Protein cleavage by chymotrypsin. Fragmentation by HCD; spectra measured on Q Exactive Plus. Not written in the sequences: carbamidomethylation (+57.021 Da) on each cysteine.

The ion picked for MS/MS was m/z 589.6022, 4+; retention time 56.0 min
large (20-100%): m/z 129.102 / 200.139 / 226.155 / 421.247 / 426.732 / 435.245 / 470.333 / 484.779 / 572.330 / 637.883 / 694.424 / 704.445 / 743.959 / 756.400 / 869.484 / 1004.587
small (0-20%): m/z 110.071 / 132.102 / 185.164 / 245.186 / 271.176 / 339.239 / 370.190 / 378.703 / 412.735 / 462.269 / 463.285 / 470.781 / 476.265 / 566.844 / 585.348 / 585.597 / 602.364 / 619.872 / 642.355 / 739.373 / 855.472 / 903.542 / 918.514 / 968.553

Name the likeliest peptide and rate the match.
KAAKDGANIVIAAKTAQPHPKLL
Estimated confidence: secure, 99%

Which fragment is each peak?
y13^2 (694.424) | y4 (470.333) | y12^2 (637.883) | internal PK (226.155) | b9^2 (435.245) | y14^2 (743.959) | b2 (200.139) | y6 (704.445) | b8 (756.400) | y9 (1004.587) | b9-NH3^2 (426.732) | b9 (869.484) | b10^2 (484.779) | b8-NH3^2 (370.190) | y11^2 (602.364) | precursor-NH3^4 13C (585.597) | precursor-NH3^4 (585.348) | y10^2 (566.844) | b10 (968.553) | b3 (271.176) | b8-NH3 (739.373) | internal PKL (339.239) | b8^2 (378.703) | y8 (903.542) | y1 (132.102) | b10-NH3^2 (476.265) | y2 (245.186) | b7 (642.355) | y13^3 (463.285) | imm. H (110.071)

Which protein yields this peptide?
Hydroxysteroid dehydrogenase-like protein 2 (HSDL2, Q6YN16), residues 29 to 51.

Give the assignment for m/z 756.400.
m/z 756.400, ion b8, the first 8 residues (KAAKDGAN), charge 1+.

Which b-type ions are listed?
b2, b3, b7, b8, b9 and b10.

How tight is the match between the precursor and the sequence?
Calculated m/z 589.6022 implies an error of 0.0 ppm.